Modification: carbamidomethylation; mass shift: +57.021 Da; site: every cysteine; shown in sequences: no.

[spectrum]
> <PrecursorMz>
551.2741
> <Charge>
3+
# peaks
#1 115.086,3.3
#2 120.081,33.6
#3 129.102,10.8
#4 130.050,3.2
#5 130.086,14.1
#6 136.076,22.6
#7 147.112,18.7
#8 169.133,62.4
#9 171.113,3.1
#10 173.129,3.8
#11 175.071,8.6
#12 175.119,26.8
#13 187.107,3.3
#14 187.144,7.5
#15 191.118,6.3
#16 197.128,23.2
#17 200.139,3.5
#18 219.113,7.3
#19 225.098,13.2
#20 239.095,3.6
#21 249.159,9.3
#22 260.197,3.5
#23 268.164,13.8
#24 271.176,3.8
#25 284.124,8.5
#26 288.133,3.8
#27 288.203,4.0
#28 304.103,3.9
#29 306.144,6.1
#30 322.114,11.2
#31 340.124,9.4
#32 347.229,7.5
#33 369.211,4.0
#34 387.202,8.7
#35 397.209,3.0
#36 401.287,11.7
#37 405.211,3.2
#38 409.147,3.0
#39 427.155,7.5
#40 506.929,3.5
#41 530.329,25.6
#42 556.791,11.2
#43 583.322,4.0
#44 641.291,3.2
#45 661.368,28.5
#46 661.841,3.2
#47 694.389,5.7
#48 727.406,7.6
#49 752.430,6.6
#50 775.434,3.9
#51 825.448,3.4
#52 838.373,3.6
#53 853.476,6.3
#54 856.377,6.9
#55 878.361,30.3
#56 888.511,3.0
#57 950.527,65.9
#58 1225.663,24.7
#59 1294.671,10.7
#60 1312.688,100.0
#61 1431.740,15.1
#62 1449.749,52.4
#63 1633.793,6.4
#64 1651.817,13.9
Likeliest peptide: unassigned
Measured neutral mass: 1650.800 Da

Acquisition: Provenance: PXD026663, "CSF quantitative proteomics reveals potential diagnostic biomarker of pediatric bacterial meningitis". Taxon: Homo sapiens. Conditions of this sample: material: cerebrospinal fluid. The peptides come from proteins digested with trypsin. Acquired on Q Exactive. Where isotope peaks gave a fragment's charge, it was converted to its singly charged m/z.